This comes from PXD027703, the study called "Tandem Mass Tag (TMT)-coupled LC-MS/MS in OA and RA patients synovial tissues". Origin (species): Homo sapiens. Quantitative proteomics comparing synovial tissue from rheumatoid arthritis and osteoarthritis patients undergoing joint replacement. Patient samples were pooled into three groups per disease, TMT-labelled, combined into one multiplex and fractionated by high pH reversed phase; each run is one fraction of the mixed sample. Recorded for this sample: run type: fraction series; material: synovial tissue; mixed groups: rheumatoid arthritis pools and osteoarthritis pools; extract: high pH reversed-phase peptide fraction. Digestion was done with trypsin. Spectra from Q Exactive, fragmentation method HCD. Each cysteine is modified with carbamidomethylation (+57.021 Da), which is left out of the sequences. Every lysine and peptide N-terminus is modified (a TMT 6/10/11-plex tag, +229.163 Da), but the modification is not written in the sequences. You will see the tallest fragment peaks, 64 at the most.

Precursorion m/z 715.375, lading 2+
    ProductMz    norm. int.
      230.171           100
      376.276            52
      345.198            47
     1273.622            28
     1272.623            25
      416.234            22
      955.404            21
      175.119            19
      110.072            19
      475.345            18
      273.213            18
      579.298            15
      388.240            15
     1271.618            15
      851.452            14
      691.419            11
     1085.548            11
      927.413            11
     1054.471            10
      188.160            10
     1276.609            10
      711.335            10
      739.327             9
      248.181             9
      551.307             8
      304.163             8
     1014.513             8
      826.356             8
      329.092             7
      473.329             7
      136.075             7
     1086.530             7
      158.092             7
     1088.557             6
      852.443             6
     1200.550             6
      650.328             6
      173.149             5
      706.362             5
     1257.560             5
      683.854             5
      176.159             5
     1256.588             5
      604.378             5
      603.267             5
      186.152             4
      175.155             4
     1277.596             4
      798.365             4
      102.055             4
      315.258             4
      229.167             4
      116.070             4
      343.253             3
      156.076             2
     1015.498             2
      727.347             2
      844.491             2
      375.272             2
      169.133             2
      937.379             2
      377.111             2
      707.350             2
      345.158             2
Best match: DAYCSEVK
Confidence: 99%
Chemical formula: C56[13C]8H102N12[15N]2O20S; Cleavages seen: 7 of 7; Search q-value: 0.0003; Species: Homo sapiens; Order taken from the database: none
Assigned peaks: imm. E 102.055 | imm. Y 136.075 | tag ion 230.171 | b1 345.198 | y1 376.276 | int. CSE 377.111 | a2 388.240 | b2 416.234 | y2 475.345 | a3 551.307 | b3 579.298 | y4 691.419 | precursor-H2O^2 706.362 | a4 711.335 | b4 739.327 | a5 798.365 | b5 826.356 | y5 851.452 | a6 927.413 | b6 955.404 | y6 1014.513 | b7 1054.471 | y7 1085.548